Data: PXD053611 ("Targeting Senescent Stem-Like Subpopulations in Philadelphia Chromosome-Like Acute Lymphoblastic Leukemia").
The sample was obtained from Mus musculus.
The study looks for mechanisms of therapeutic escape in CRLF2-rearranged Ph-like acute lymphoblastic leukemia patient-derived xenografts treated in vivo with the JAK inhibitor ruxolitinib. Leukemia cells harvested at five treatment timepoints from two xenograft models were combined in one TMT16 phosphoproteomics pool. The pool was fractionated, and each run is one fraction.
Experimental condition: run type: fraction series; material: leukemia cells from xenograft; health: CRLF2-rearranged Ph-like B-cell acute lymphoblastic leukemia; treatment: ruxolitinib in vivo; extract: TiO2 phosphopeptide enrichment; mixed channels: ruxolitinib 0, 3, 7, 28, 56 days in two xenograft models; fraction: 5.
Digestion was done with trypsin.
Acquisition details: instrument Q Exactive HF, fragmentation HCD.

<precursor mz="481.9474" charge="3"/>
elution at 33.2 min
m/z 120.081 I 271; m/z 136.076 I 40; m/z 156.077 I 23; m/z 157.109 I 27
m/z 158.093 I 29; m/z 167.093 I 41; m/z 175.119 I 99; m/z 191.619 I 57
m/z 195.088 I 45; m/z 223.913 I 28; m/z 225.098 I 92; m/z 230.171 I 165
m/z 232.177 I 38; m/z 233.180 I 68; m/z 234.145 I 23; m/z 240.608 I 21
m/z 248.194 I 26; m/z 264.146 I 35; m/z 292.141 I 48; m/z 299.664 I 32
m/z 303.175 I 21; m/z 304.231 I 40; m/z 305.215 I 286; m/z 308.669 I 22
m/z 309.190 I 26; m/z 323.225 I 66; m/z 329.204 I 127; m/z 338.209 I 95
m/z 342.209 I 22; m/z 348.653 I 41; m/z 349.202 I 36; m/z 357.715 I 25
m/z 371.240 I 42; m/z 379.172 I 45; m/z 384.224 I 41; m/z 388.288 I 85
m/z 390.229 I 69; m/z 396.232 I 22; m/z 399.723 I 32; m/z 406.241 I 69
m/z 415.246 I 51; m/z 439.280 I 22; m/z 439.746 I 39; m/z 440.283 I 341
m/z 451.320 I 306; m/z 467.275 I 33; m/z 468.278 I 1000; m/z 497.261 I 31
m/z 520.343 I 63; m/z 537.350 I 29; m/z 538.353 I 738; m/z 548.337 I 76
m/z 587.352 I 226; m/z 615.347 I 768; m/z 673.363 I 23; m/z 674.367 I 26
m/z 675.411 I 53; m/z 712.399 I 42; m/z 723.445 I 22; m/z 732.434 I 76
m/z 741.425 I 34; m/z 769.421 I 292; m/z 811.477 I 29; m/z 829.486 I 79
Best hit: (+304.21)-YFPGHSK(+304.21) (prob. 0.99)
Chemical formula: C56[13C]14H104N12[15N]4O16
Mass error: +2.5 ppm
Share of listed intensity explained: 78%
Cleavages seen: 6 of 6
Organism: Mus musculus
Observed mass: 1442.820 Da
Matched peaks:
m/z 120.081 I 271 imm. F; m/z 136.076 I 40 imm. Y; m/z 156.077 I 23 none; m/z 157.109 I 27 none
m/z 158.093 I 29 none; m/z 167.093 I 41 GH-CO internal; m/z 175.119 I 99 none; m/z 191.619 I 57 none
m/z 195.088 I 45 GH internal; m/z 223.913 I 28 none; m/z 225.098 I 92 HS internal; m/z 230.171 I 165 none
m/z 232.177 I 38 none; m/z 233.180 I 68 none; m/z 234.145 I 23 none; m/z 240.608 I 21 none
m/z 248.194 I 26 none; m/z 264.146 I 35 none; m/z 292.141 I 48 PGH internal; m/z 299.664 I 32 none
m/z 303.175 I 21 none; m/z 304.231 I 40 none; m/z 305.215 I 286 whole tag; m/z 308.669 I 22 none
m/z 309.190 I 26 none; m/z 323.225 I 66 none; m/z 329.204 I 127 y3-H2O++; m/z 338.209 I 95 y3++
m/z 342.209 I 22 none; m/z 348.653 I 41 none; m/z 349.202 I 36 none; m/z 357.715 I 25 y4-H2O++
m/z 371.240 I 42 none; m/z 379.172 I 45 PGHS internal; m/z 384.224 I 41 none; m/z 388.288 I 85 none
m/z 390.229 I 69 none; m/z 396.232 I 22 none; m/z 399.723 I 32 none; m/z 406.241 I 69 y5-H2O++
m/z 415.246 I 51 y5++; m/z 439.280 I 22 none; m/z 439.746 I 39 none; m/z 440.283 I 341 a1+
m/z 451.320 I 306 y1+; m/z 467.275 I 33 none; m/z 468.278 I 1000 b1+; m/z 497.261 I 31 b6++
m/z 520.343 I 63 y2-H2O+; m/z 537.350 I 29 none; m/z 538.353 I 738 y2+; m/z 548.337 I 76 none
m/z 587.352 I 226 a2+; m/z 615.347 I 768 b2+; m/z 673.363 I 23 none; m/z 674.367 I 26 none
m/z 675.411 I 53 y3+; m/z 712.399 I 42 b3+; m/z 723.445 I 22 none; m/z 732.434 I 76 y4+
m/z 741.425 I 34 a4+; m/z 769.421 I 292 b4+; m/z 811.477 I 29 y5-H2O+; m/z 829.486 I 79 y5+